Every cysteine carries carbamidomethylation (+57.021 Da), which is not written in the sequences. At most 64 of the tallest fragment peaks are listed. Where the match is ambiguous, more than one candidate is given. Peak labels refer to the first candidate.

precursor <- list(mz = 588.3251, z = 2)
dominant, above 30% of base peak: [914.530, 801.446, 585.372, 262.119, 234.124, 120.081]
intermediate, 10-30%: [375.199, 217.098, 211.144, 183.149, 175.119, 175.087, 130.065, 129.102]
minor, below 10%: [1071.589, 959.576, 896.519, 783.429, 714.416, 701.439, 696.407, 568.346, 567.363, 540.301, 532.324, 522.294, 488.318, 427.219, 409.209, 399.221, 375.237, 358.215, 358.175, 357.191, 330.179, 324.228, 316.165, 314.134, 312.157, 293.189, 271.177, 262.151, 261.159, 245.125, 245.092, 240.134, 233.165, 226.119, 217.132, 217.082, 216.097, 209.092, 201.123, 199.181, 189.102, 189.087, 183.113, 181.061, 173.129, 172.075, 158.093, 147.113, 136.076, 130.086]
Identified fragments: y1 at 175.119, y2 at 262.151, y3 at 375.237, y4 at 488.318, y5 at 585.372, y5(2+) at 293.189, y6 at 714.416, y7 at 801.446, y8 at 914.530, b2 at 262.119, b3 at 375.199, y1-NH3 at 158.093, y2-NH3 at 245.125, y5-H2O at 567.363, y5-NH3 at 568.346, y6-H2O at 696.407, y7-H2O at 783.429, y8-H2O at 896.519, y9-H2O(2+) at 522.294, b2-NH3 at 245.092, b3-H2O at 357.191, b3-NH3 at 358.175, a2 at 234.124, IS-CO internal at 173.129, IS-H2O internal at 183.113, PI-CO internal at 183.149, SE-CO internal at 189.087, IS internal at 201.123, PI internal at 211.144, SE internal at 217.082, FI-CO internal at 233.165, FI internal at 261.159, SEP internal at 314.134, PII internal at 324.228, ISEP internal at 427.219, Imm-F at 120.081
Plausible peptides:
#1 NFISEPIISR: very strong
PTMs: none
Molecular formula: C53H86N14O16
Monoisotopic mass: 1174.6346 Da
Precursor error: +0.9 ppm
Bonds covered: 8 of 9
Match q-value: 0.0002
Source protein: Methyl-accepting chemotaxis protein (TDE_0484, Q73QF9)
Position in protein: 146-155
Organism: Treponema denticola

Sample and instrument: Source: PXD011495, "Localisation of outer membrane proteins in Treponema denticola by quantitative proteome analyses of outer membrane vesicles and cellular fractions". The sample under study is from Treponema denticola ATCC 35405. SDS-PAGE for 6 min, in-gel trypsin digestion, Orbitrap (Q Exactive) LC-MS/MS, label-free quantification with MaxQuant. Conditions of this sample: strain: ATCC 35405. The proteins had been digested by trypsin. The data come from Q Exactive.